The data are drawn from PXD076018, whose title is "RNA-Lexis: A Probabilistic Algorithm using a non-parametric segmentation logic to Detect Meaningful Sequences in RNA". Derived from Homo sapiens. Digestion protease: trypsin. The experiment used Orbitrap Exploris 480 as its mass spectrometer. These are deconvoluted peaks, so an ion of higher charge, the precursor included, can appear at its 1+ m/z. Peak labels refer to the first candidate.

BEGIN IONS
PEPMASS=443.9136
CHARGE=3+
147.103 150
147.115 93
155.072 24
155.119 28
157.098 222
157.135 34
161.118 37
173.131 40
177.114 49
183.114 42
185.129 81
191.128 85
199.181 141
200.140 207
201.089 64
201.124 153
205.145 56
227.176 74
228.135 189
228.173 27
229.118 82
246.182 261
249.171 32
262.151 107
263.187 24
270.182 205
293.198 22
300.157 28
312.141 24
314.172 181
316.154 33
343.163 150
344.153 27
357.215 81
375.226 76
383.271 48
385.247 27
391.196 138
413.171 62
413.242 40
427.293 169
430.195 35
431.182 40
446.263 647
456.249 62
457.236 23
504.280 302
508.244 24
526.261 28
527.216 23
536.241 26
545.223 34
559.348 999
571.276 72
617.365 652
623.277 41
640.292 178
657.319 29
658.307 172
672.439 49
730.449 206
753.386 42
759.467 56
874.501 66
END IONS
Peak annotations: 147.115 y1 | 246.182 y2 | 375.226 y3 | 446.263 y4 | 559.348 y5 | 672.439 y6 | 759.467 y7 | 874.501 y8 | 228.135 b2 | 343.163 b3 | 456.249 b4 | 571.276 b5 | 658.307 b6 | 228.173 y2-H2O | 357.215 y3-H2O | 640.292 b6-H2O | 753.386 b7-H2O | 200.140 a2 | 157.135 IA-CO internal | 173.131 SI-CO internal | 183.114 SI-H2O internal | 185.129 IA internal | 199.181 II-CO internal | 201.089 AE internal | 201.124 SI internal | 227.176 II internal | 229.118 LD internal | 300.157 AEV internal | 314.172 IAE internal | 316.154 LDS internal | 385.247 SIIA internal | 413.242 IAEV internal | 431.182 DLDS internal | 457.236 LDLD internal
Candidates:
1. NLDLDSIIAEVK	0.99
Modified residues: none
Share of listed intensity explained: 61%
Cleavages seen: 10 of 11
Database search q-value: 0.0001
Measured neutral mass: 1328.719 Da
Stretches of unproven order: N1-L2